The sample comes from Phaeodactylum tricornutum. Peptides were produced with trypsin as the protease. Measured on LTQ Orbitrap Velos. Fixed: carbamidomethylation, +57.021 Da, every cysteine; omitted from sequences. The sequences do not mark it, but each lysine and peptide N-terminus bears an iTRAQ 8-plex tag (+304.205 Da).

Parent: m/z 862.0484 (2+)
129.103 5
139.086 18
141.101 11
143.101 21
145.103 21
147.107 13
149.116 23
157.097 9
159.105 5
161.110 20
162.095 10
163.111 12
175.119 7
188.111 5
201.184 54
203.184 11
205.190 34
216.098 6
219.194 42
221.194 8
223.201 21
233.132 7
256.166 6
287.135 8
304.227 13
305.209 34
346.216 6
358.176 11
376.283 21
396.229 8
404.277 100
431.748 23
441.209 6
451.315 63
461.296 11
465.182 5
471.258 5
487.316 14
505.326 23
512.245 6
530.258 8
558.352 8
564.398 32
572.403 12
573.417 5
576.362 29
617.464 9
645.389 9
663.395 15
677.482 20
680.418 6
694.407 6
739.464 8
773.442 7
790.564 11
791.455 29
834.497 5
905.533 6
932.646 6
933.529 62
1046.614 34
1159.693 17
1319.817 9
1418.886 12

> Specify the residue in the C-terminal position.
Lysine, symbol K.

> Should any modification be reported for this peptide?
No modification to report.

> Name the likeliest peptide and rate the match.
VTASQAALLLK (confidence 0.99)

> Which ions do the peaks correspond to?
451.315 → y1
564.398 → y2
677.482 → y3
790.564 → y4
932.646 → y6
1319.817 → y10
404.277 → b1
505.326 → b2
576.362 → b3
663.395 → b4
791.455 → b5
933.529 → b7
1046.614 → b8
1159.693 → b9
487.316 → b2-H2O
558.352 → b3-H2O
645.389 → b4-H2O
773.442 → b5-H2O
376.283 → a1
905.533 → a7
216.098 → int SQ
256.166 → int AAL
287.135 → int ASQ
305.209 → tag ion